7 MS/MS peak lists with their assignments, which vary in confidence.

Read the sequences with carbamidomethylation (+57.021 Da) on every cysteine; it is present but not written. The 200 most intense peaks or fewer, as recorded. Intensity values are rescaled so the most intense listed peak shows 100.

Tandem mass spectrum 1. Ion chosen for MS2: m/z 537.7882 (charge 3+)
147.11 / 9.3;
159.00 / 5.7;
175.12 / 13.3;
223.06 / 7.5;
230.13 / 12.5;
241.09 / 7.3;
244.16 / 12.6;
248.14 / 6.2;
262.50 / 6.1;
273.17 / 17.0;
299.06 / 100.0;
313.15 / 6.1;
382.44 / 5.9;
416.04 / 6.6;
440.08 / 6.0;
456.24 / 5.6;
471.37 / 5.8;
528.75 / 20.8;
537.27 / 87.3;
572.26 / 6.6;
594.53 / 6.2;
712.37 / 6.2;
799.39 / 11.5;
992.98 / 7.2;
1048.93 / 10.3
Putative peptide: unassigned

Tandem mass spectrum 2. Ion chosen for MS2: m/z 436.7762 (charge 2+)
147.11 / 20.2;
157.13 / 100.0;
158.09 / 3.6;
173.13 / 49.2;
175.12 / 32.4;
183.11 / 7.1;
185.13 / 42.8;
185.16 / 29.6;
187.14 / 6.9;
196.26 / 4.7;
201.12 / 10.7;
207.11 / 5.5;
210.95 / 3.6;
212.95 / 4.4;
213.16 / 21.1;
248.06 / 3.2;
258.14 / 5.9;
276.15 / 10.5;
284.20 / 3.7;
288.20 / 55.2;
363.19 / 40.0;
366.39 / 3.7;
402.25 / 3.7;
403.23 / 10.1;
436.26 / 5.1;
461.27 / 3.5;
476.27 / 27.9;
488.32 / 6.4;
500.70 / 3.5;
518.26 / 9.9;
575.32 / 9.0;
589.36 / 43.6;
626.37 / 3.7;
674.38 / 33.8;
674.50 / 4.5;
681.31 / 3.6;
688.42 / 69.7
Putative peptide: ALVLLSEK
Reliability: 0.95
PTMs: none
Monoisotopic mass: 871.5379 Da
Backbone bonds with an ion: 6 of 7
Fragment annotation: [(147.11, "y1"), (157.13, "a2"), (173.13, "internal-LS-CO"), (183.11, "internal-LS-H2O"), (185.13, "b2"), (185.16, "internal-LV-CO"), (201.12, "internal-LS"), (213.16, "internal-LV"), (258.14, "y2-H2O"), (276.15, "y2"), (284.20, "b3"), (363.19, "y3"), (476.27, "y4"), (589.36, "y5"), (688.42, "y6")]

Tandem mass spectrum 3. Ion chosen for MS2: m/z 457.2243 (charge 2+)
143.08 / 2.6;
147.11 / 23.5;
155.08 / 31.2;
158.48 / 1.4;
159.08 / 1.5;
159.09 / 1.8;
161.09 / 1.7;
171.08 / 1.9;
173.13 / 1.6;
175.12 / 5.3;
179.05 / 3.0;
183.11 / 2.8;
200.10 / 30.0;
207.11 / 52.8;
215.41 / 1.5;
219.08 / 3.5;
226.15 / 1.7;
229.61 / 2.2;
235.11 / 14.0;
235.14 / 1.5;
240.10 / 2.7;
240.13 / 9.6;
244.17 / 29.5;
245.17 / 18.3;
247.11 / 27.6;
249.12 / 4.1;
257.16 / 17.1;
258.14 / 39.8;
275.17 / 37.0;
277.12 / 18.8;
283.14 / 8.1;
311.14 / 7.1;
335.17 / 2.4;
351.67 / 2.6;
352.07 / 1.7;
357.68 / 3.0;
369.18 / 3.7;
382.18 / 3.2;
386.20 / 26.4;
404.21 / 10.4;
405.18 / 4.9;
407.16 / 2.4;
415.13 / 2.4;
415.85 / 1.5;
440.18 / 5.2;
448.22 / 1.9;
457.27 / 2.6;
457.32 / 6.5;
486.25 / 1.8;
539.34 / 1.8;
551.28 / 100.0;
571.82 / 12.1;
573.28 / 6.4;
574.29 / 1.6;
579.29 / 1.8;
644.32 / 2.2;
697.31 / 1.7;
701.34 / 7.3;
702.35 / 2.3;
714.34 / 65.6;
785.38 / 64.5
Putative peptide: GAAYFEQK
Reliability: 0.98
PTMs: none
Monoisotopic mass: 912.4341 Da
Backbone bonds with an ion: 6 of 7
Fragment annotation: [(143.08, "internal-AA"), (147.11, "y1"), (200.10, "b3"), (207.11, "internal-AY-CO"), (235.11, "internal-AY"), (249.12, "internal-FE-CO"), (257.16, "y2-H2O"), (258.14, "y2-NH3"), (275.17, "y2"), (277.12, "internal-FE"), (283.14, "internal-YF-CO"), (311.14, "internal-YF"), (357.68, "y5++"), (382.18, "internal-AYF"), (386.20, "y3-H2O"), (404.21, "y3"), (405.18, "internal-FEQ"), (440.18, "internal-YFE"), (551.28, "y4"), (697.31, "y5-NH3"), (714.34, "y5"), (785.38, "y6")]

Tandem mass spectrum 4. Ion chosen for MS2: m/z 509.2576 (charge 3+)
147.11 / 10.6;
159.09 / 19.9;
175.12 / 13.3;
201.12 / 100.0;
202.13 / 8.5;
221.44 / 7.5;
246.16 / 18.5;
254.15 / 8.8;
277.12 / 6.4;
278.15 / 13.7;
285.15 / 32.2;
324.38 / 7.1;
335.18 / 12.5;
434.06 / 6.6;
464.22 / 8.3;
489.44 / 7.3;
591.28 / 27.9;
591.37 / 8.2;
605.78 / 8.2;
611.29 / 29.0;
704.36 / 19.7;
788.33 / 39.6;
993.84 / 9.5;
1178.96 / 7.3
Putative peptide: no confident match

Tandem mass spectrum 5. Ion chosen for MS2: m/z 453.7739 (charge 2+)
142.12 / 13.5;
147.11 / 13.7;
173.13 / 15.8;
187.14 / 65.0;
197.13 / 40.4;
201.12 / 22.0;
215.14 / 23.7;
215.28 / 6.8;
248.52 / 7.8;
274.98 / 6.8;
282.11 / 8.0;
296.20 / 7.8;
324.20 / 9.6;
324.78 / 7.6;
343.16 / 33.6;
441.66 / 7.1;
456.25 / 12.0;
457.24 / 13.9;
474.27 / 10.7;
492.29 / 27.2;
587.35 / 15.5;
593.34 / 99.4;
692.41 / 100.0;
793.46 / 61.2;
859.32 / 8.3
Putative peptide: ITVTGIFR
Reliability: 0.90
PTMs: none
Monoisotopic mass: 905.5335 Da
Backbone bonds with an ion: 4 of 7
Fragment annotation: [(173.13, "internal-TV-CO"), (187.14, "a2"), (197.13, "b2-H2O"), (201.12, "internal-TV"), (215.14, "b2"), (296.20, "b3-H2O"), (492.29, "y4"), (593.34, "y5"), (692.41, "y6"), (793.46, "y7")]

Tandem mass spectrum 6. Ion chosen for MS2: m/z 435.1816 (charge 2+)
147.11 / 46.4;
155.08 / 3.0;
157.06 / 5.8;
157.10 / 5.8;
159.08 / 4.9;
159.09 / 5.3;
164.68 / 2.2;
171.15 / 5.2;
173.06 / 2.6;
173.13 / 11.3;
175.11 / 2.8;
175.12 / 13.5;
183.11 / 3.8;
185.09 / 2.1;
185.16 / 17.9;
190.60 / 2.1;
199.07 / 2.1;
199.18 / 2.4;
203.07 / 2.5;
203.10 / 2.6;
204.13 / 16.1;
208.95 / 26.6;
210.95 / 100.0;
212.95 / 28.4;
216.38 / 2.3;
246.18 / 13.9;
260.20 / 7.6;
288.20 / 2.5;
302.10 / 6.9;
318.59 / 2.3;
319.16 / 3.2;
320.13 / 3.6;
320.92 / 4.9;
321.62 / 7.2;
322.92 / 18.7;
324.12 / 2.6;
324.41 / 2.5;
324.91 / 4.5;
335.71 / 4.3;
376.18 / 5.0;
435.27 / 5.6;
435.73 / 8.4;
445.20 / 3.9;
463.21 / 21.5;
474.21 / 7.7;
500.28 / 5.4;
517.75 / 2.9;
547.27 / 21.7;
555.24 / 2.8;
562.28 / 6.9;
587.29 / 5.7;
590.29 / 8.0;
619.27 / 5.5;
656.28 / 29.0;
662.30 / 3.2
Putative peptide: no reliable match

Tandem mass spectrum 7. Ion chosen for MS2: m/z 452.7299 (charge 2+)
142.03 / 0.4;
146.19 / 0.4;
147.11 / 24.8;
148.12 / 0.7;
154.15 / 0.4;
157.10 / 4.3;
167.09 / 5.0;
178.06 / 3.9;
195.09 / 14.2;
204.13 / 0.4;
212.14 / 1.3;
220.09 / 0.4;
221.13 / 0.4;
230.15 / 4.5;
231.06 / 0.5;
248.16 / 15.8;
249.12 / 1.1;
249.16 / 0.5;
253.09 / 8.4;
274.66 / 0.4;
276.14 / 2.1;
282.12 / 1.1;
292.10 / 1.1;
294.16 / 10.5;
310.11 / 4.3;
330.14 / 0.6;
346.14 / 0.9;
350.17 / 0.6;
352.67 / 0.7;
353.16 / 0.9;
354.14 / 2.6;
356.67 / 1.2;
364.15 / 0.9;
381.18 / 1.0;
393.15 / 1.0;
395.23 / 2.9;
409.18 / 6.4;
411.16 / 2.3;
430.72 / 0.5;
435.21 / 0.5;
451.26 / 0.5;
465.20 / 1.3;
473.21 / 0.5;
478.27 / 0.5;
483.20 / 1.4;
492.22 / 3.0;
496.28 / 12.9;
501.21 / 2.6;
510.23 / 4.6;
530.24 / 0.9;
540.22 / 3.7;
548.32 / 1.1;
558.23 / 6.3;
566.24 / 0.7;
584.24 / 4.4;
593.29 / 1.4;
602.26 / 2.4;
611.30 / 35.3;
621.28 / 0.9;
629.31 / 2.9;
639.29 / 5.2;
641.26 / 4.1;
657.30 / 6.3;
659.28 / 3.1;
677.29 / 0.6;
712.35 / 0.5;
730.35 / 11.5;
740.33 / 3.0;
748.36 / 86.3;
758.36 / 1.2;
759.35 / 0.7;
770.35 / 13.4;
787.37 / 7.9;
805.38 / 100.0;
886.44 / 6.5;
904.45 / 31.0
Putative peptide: DHEKFTK
Reliability: 0.45
Fragment annotation: [(147.11, "y1"), (148.12, "y1 isotope"), (230.15, "y2-H2O"), (248.16, "y2"), (249.16, "y2 isotope"), (253.09, "b2"), (354.14, "a3"), (395.23, "y3"), (492.22, "b4-H2O"), (510.23, "b4"), (629.31, "a5"), (639.29, "b5-H2O"), (657.30, "b5"), (740.33, "b6-H2O"), (904.45, "precursor")]

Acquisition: organism=Caenorhabditis elegans. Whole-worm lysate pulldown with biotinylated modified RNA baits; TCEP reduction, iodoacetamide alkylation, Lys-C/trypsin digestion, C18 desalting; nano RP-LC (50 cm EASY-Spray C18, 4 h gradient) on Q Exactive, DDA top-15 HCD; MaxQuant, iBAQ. Cleavage enzyme: trypsin. Instrument: Q Exactive. Fragments with a clear isotope pattern were recalculated as singly charged ions.